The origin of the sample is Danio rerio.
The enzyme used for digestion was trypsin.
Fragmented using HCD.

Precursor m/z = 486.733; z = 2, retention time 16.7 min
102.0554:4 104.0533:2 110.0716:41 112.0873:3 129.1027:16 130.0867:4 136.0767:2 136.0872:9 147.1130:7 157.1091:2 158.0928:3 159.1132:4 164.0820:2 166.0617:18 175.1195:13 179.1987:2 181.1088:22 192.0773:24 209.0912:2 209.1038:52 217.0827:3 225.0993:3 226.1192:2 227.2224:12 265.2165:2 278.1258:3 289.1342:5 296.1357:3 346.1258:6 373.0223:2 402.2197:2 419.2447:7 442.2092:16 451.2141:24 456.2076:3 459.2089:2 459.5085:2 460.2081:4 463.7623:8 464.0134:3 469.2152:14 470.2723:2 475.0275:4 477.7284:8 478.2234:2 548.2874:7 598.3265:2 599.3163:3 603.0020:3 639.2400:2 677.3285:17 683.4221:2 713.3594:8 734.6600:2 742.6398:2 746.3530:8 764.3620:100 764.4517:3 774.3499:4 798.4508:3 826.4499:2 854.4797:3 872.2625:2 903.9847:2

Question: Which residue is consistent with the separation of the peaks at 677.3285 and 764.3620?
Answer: Gap: 87.0335 | Match: serine (S) | Residue mass: 87.0320

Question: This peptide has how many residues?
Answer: It has 8 residues.

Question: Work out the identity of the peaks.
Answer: 102.0554 imm. E | 104.0533 imm. M | 110.0716 imm. H | 112.0873 imm. R-NH3 | 157.1091 y1-H2O | 158.0928 y1-NH3 | 175.1195 y1 | 181.1088 a2 | 209.1038 b2 | 217.0827 internal SE | 225.0993 internal HS | 278.1258 b3-H2O | 289.1342 y2-NH3 | 296.1357 b3 | 346.1258 internal SEE | 402.2197 y3-NH3 | 419.2447 y3 | 442.2092 y7-H2O++ | 451.2141 y7++ | 459.2089 internal SEEL | 477.7284 precursor-H2O++ | 478.2234 precursor-NH3++ | 548.2874 y4 | 677.3285 y5 | 746.3530 y6-H2O | 764.3620 y6

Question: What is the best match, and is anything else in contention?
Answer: AHSEELMR (prob. 99%)

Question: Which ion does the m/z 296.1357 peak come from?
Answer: For m/z 296.1357, the assignment is b3: the first 3 residues (AHS), charge 1+.

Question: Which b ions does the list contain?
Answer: b2 and b3.

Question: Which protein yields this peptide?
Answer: Non-POU domain-containing octamer-binding protein isoform X1 (nono, A0AC58JHG1), residues 355 to 362.